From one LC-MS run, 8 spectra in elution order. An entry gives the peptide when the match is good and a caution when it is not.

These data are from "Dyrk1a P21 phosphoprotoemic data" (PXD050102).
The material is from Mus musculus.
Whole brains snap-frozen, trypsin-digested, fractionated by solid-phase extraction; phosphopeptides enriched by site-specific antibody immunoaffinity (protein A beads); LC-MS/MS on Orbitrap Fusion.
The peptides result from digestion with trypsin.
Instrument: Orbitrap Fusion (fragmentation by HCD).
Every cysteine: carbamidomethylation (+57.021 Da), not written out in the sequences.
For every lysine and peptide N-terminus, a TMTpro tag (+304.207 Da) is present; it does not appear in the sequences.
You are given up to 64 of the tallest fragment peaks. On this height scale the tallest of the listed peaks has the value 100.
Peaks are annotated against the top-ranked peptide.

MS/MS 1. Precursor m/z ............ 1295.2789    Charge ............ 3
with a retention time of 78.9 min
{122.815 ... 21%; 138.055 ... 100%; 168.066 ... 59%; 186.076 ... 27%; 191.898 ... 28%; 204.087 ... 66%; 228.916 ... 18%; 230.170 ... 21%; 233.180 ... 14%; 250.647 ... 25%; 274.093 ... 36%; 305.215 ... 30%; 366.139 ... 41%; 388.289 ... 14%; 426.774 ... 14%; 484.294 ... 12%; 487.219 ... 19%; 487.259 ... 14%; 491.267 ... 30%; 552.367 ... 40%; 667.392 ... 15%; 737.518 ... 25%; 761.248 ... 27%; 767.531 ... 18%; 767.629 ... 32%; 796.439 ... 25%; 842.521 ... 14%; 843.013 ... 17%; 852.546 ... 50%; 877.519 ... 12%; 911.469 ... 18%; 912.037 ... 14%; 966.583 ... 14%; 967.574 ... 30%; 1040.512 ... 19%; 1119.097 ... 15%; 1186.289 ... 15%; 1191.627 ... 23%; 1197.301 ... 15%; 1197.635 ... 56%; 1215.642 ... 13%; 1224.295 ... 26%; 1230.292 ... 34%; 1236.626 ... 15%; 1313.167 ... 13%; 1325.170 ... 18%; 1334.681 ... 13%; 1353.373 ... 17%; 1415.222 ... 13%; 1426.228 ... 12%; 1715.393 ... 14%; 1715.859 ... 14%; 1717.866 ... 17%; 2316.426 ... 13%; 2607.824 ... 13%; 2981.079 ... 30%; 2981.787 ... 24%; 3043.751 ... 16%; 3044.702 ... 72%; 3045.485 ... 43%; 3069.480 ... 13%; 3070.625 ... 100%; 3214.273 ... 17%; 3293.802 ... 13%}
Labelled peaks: 552.37 = y2 +TK; 667.39 = y3 +D; 796.44 = y4 +E; 911.47 = y5 +D; 1040.51 = y6 +E; 737.52 = b1 +K; 966.58 = b3 +ND; 842.52 = b7 2+; 1236.63 = y8-H3PO4; 877.52 = b8-NH3 2+; 1119.10 = b12-H3PO4 2+; 305.22 = whole tag
Rank 1: KNDGVKESSES[Phospho]T[Phospho]NTT[Phospho]IEDEDTK [0.15] or KNDGVKESS[Phospho]EST[Phospho]NTT[Phospho]IEDEDTK [0.15] or KNDGVKESS[Phospho]ES[Phospho]TNTT[Phospho]IEDEDTK [0.10] or KNDGVKES[Phospho]SEST[Phospho]NTT[Phospho]IEDEDTK [0.10]
The peaks do not settle the modification site.

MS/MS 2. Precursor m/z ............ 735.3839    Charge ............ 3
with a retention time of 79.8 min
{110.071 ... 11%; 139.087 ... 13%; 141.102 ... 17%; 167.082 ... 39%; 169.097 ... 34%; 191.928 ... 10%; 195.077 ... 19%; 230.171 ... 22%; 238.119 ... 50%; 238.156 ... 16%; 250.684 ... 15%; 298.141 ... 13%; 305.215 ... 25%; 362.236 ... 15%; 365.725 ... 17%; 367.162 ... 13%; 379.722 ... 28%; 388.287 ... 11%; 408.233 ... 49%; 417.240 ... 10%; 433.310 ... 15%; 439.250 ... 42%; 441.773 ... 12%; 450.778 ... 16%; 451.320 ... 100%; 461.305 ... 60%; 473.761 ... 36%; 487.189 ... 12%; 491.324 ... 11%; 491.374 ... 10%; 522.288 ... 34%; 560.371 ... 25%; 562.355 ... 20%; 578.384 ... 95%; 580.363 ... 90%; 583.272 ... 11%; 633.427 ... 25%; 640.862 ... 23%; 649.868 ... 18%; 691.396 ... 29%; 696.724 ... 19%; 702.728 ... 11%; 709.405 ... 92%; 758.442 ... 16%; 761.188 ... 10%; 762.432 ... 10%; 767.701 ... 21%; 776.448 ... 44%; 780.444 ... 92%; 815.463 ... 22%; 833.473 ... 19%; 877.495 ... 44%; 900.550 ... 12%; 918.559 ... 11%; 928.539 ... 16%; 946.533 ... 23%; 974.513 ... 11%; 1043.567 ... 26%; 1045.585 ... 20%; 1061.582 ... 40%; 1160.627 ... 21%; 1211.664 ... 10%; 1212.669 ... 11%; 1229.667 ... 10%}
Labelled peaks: 451.32 = y1 +K; 580.36 = y2 +E; 709.41 = y3 +E; 780.44 = y4 +A; 877.50 = y5 +P; 439.25 = y5 2+; 362.24 = b1 +G; 461.31 = b2 +V; 560.37 = b3 +V; 562.36 = y2-H2O; 691.40 = y3-H2O; 762.43 = y4-H2O; 473.76 = y6-H2O 2+; 1045.59 = y7-H2O; 758.44 = b5-H3PO4; 815.46 = b6-H3PO4; 928.54 = b7-H3PO4; 1043.57 = b8-H3PO4; 1229.67 = b10-H3PO4; 433.31 = a2; 702.73 = precursor-H3PO4 3+; 141.10 = int PA-CO; 169.10 = int PA; 298.14 = int PAE; 305.22 = whole tag
Rank 1: GVVT[Phospho]N[Deamidated]GLDVSPAEEK [0.90]
PTMs: phosphorylation on T4 and deamidation on N5; Formula: C80[13C]14H157N18[15N]4O35P; Precursor mass error: +1.3 ppm; Intensity explained: 51%; Residues whose order the peaks leave open: T4-S10

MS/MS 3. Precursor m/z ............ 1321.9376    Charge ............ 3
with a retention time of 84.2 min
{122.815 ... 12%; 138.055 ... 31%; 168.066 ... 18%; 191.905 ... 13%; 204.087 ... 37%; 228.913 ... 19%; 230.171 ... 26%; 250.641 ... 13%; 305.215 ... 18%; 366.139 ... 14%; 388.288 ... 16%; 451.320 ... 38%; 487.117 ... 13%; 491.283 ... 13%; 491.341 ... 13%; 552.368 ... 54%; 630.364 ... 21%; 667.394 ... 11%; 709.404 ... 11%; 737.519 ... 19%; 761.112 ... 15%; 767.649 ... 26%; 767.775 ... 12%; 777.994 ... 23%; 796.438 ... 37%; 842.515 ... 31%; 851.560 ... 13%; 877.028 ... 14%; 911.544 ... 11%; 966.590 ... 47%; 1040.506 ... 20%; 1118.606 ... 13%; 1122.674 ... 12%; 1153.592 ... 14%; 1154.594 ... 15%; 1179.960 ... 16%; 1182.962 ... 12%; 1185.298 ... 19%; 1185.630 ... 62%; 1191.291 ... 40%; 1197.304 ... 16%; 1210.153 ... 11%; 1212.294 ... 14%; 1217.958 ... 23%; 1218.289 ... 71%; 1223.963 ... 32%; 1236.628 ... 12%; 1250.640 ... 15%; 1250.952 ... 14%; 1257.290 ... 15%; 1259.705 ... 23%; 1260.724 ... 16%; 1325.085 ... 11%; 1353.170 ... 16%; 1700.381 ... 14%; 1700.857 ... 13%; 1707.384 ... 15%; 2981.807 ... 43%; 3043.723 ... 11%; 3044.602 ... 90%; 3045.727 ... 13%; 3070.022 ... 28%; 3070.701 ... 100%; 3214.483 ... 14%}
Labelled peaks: 451.32 = y1 +K; 552.37 = y2 +T; 667.39 = y3 +D; 796.44 = y4 +E; 1040.51 = y6 +ED; 1153.59 = y7 +I; 737.52 = b1 +K; 851.56 = b2 +N; 966.59 = b3 +D; 1122.67 = b5 +GV; 777.99 = b6 2+ +K; 842.52 = b7 2+ +E; 1236.63 = y8-H3PO4; 877.03 = b8-H3PO4 2+; 305.22 = whole tag; 1154.59 = y7 iso1
Rank 1: KNDGVKES[Phospho]S[Phospho]ES[Phospho]TNTT[Phospho]IEDEDTK [0.20] or KNDGVKES[Phospho]SES[Phospho]T[Phospho]NTT[Phospho]IEDEDTK [0.15] or KNDGVKES[Phospho]SES[Phospho]TNT[Phospho]T[Phospho]IEDEDTK [0.15] or KNDGVKES[Phospho]S[Phospho]EST[Phospho]NTT[Phospho]IEDEDTK [0.10]
The peaks do not settle the modification site.

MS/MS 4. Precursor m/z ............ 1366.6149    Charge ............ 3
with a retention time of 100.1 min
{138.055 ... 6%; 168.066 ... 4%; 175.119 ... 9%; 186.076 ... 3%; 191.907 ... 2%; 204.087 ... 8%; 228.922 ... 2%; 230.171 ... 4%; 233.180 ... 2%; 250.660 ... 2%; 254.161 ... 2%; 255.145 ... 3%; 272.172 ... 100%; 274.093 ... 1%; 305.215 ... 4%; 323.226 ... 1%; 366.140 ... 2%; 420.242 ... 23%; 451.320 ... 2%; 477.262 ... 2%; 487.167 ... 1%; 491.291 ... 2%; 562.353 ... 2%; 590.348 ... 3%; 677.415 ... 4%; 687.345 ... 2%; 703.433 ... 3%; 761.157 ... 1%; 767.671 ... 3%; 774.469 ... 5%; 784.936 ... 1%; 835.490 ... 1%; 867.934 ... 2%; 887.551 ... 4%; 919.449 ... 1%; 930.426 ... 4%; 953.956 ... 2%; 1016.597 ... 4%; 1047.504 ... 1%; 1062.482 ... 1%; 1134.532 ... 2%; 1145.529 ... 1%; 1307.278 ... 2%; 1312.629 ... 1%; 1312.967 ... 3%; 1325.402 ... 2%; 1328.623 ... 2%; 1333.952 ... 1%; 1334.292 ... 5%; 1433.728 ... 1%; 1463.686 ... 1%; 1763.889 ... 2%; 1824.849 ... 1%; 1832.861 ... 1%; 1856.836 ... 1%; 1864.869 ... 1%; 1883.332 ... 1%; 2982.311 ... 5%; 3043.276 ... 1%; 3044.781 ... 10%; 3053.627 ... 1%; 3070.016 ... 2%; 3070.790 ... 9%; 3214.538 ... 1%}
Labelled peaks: 175.12 = y1 +R; 272.17 = y2 +P; 687.35 = y6; 930.43 = y8 +NE; 867.93 = y12 2+; 953.96 = y14 2+ +GD; 420.24 = b1 +N[Deamidated]; 477.26 = b2 +G; 590.35 = b3 +I; 703.43 = b4 +L; 774.47 = b5 +A; 887.55 = b6 +I; 1016.60 = b7 +E; 254.16 = y2-H2O; 255.15 = y2-NH3; 1832.86 = y13-NH3; 1062.48 = y16-NH3 2+; 562.35 = a3; 1333.95 = precursor-H3PO4 3+; 305.22 = whole tag; 1334.29 = precursor-H3PO4 3+ iso1
Rank 1: N[Deamidated]GILAIEGT[Phospho]GSDVDDDM[Oxidation]SGDEKQDNESNVDPR [0.90]
PTMs: deamidation on N1, phosphorylation on T9 and oxidation on M17; Formula: C150[13C]14H264N41[15N]4O72PS; Precursor mass error: +1.0 ppm; Intensity explained: 63%; Residues whose order the peaks leave open: G8-S18, G19-D20, E21-D24, N25-E26, S27-D30

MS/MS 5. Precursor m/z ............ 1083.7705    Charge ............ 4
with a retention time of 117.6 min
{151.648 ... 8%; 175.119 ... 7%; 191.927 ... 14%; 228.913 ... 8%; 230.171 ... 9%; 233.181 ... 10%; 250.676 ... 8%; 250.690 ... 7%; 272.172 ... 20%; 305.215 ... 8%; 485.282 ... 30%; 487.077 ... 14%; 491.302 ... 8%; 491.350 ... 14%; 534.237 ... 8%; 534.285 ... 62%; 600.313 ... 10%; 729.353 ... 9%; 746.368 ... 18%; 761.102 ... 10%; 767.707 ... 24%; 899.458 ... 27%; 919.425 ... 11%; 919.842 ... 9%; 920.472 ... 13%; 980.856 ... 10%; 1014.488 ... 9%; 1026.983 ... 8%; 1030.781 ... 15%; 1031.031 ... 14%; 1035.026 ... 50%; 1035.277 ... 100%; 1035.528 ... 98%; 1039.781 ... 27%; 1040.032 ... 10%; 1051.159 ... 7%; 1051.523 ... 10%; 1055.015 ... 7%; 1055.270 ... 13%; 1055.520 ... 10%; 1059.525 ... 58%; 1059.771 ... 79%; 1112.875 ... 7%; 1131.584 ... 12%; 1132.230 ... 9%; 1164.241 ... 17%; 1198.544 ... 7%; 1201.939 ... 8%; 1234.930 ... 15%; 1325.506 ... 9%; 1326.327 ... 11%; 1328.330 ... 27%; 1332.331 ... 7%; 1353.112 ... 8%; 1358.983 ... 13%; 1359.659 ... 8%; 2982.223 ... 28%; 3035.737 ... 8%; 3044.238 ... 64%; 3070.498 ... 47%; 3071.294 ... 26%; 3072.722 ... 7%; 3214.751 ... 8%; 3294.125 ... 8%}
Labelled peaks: 175.12 = y1 +R; 272.17 = y2 +P; 485.28 = y4 +NV; 600.31 = y5 +N[Deamidated]; 729.35 = y6 +E; 899.46 = y8 +GI; 534.29 = b2 +ND; 746.37 = b4 +PD; 920.47 = b11 2+; 1051.52 = b19 3+; 305.22 = whole tag
Rank 1: NDPDAGKEFEQIEQLKS[Phospho]DDS[Phospho]NGIEN[Deamidated]NVPR [0.85]
PTMs: phosphorylation on S17, phosphorylation on S20 and deamidation on N25; Formula: C159[13C]21H288N42[15N]6O70P2; Precursor mass error: +1.7 ppm; Intensity explained: 17%; Residues whose order the peaks leave open: N1-D2, P3-D4, A5-Q11, I12-D19, S20-N21, G22-I23, N26-V27

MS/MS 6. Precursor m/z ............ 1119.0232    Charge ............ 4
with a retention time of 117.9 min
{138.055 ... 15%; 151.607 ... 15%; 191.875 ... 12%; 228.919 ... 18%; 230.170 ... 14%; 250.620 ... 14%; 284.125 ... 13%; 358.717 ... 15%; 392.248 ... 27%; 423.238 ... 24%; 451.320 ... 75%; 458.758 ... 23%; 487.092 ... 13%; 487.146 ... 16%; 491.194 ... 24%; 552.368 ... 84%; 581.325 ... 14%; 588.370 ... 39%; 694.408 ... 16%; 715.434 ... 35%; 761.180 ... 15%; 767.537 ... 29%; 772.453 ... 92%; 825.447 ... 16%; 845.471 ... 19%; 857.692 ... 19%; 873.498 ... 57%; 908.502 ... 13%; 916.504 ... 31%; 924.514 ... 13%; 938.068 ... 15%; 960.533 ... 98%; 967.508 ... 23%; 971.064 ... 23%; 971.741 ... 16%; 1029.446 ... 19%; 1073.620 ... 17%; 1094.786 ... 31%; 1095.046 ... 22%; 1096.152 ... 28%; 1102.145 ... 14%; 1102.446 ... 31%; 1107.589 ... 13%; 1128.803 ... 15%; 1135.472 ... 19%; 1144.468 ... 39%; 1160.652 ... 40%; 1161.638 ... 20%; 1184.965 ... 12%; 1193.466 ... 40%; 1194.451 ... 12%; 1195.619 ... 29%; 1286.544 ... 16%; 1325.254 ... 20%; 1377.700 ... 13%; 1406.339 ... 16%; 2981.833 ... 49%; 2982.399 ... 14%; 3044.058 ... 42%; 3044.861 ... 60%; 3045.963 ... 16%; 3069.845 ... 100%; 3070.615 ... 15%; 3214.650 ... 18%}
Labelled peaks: 451.32 = y1 +K; 825.45 = y5; 581.33 = b2 +EF; 694.41 = b3 +I; 967.51 = b6 +TGD; 1195.62 = b8 +VE
Rank 1: EFITGDVEPTDAES[Phospho]AWHSENEEEDKLAGDMK isolated at M+1 [0.20] or EFITGDVEPTDAESAWHS[Phospho]ENEEEDKLAGDMK isolated at M+1 [0.20] or EFITGDVEPT[Phospho]DAESAWHSENEEEDKLAGDMK isolated at M+1 [0.10] or EFITGDVEPT[Phospho]DAESAWHSEN[Deamidated]EEEDKLAGDMK [0.10]

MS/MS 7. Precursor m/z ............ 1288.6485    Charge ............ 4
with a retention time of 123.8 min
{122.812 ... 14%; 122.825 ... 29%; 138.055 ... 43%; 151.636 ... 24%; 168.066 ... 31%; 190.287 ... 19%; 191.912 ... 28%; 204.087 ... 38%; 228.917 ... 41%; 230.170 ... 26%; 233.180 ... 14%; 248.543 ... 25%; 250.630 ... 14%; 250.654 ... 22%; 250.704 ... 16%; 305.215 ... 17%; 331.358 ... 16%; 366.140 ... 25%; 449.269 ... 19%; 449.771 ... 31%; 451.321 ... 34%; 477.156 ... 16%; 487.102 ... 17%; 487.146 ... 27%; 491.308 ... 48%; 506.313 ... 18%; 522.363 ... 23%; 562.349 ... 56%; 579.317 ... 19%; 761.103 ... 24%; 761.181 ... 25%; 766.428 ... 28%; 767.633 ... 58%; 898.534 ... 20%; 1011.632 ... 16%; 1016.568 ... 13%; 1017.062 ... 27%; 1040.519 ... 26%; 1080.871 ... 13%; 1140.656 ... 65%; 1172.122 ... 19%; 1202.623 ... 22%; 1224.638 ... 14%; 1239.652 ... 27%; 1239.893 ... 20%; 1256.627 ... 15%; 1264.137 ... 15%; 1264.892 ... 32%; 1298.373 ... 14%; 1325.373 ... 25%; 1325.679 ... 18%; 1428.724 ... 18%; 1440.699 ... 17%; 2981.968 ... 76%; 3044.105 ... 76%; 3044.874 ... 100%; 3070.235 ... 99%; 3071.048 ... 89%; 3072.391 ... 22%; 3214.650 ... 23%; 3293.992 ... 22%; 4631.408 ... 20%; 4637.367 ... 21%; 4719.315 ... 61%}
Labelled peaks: 451.32 = y1 +K; 522.36 = y2 +A; 766.43 = y4 +ED; 1224.64 = y8; 1325.68 = y9 +T; 449.27 = b2 +GS; 562.35 = b3 +L; 898.53 = b7; 1011.63 = b8 +L; 1140.66 = b9 +E; 1202.62 = b20-H3PO4 2+; 305.22 = whole tag
Rank 1: GSLPPAALEPQT[Phospho]T[Phospho]VIHNPVDGIKESSDSTNTTIEDEDAK isolated at M+2 [0.15] or GSLPPAALEPQT[Phospho]T[Phospho]VIHNPVDGIKESSDSTN[Deamidated]TTIEDEDAK isolated at M+1 [0.05] or GSLPPAALEPQTT[Phospho]VIHNPVDGIKES[Phospho]SDSTNTTIEDEDAK isolated at M+2 [0.05] or GSLPPAALEPQTTVIHNPVDGIKES[Phospho]SDS[Phospho]TNTTIEDEDAK isolated at M+2 [0.05]

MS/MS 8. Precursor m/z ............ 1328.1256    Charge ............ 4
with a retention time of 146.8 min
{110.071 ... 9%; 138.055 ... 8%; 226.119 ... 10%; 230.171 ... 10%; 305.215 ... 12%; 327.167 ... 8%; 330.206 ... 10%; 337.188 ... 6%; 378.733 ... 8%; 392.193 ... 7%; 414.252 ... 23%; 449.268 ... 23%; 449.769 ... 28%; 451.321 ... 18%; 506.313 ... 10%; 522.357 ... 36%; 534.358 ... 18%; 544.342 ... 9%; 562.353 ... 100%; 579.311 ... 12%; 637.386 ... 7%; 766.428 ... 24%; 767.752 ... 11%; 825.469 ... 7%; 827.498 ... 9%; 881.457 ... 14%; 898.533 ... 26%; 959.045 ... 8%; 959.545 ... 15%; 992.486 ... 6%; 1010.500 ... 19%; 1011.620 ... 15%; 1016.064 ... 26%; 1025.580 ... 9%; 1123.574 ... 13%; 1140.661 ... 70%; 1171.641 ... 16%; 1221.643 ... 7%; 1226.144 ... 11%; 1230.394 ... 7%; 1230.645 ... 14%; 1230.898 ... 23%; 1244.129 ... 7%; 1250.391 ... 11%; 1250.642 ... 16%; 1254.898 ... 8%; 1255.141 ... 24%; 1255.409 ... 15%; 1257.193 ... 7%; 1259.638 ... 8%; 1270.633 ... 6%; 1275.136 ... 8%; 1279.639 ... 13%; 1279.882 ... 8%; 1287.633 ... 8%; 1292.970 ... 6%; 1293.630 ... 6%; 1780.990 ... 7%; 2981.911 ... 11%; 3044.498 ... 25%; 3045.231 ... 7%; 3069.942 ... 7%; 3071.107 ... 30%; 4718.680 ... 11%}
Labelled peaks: 451.32 = y1 +K; 522.36 = y2 +A; 637.39 = y3 +D; 766.43 = y4 +E; 881.46 = y5 +D; 1010.50 = y6 +E; 1123.57 = y7 +I; 449.27 = b2 +GS; 562.35 = b3 +L; 827.50 = b6 +PPA; 898.53 = b7 +A; 1011.62 = b8 +L; 1140.66 = b9 +E; 959.05 = b16 2+; 1016.06 = b17 2+ +N; 1171.64 = b20 2+ +PVD; 992.49 = y6-H2O; 544.34 = b3-H2O; 534.36 = a3; 226.12 = int PQ; 327.17 = int PQT; 337.19 = int PPAA; 579.31 = int PPAALE; 110.07 = imm H; 305.22 = whole tag; 959.55 = b16 2+ iso1
Rank 1: GSLPPAALEPQTTVIHNPVDGIKES[Phospho]S[Phospho]DS[Phospho]T[Phospho]NTTIEDEDAK [0.20] or GSLPPAALEPQTTVIHNPVDGIKES[Phospho]S[Phospho]DS[Phospho]TNT[Phospho]TIEDEDAK [0.15] or GSLPPAALEPQTTVIHNPVDGIKES[Phospho]SDS[Phospho]T[Phospho]NT[Phospho]TIEDEDAK [0.05] or GSLPPAALEPQTTVIHNPVDGIKES[Phospho]S[Phospho]DST[Phospho]NT[Phospho]TIEDEDAK [0.05]
The peaks do not settle the modification site.